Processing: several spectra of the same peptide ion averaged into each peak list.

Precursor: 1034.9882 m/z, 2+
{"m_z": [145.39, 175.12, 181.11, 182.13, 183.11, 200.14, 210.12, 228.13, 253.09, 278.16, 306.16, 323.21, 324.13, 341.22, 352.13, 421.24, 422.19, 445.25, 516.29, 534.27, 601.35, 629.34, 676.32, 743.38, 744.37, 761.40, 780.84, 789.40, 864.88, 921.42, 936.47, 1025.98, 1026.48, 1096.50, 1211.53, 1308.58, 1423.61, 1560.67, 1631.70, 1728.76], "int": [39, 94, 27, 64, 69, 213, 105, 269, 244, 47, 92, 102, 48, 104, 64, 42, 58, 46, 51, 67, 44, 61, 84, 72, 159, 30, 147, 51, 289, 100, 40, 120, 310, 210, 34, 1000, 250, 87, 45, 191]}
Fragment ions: 175.12 (y1), 200.14 (a2), 210.12 (b2-H2O), 228.13 (b2), 253.09 (internal-HD), 306.16 (internal-PAH), 323.21 (b3-H2O), 324.13 (internal-AHD), 341.22 (b3), 421.24 (b4-NH3), 445.25 (y4), 516.29 (y5), 629.34 (b6-NH3), 676.32 (y6), 743.38 (b7-H2O), 744.37 (b7-NH3), 761.40 (b7), 780.84 (y13^2), 789.40 (y7), 864.88 (y15^2), 921.42 (y16^2), 936.47 (y8), 1025.98 (prec-H2O^2), 1026.48 (prec-NH3^2), 1096.50 (y9), 1211.53 (y10), 1308.58 (y11), 1423.61 (y12), 1560.67 (y13), 1631.70 (y14), 1728.76 (y15)
Candidate sequences: {"QVLPAHDPDC[+57.0215]FLC[+57.0215]AGNVR": "99%"}
Mods: carbamidomethylation on C10 and carbamidomethylation on C13; Chemical formula: C88H137N27O27S2; Explained intensity: 91%; Bonds covered: 14 of 17; Protein: Galactose-1-phosphate uridylyltransferase (galT, P09148); Position in protein: 43-60; Order not fixed by the main ion series: Q1-V2, G15-V17

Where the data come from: Source organism: Escherichia coli. Fragmentation technique: HCD.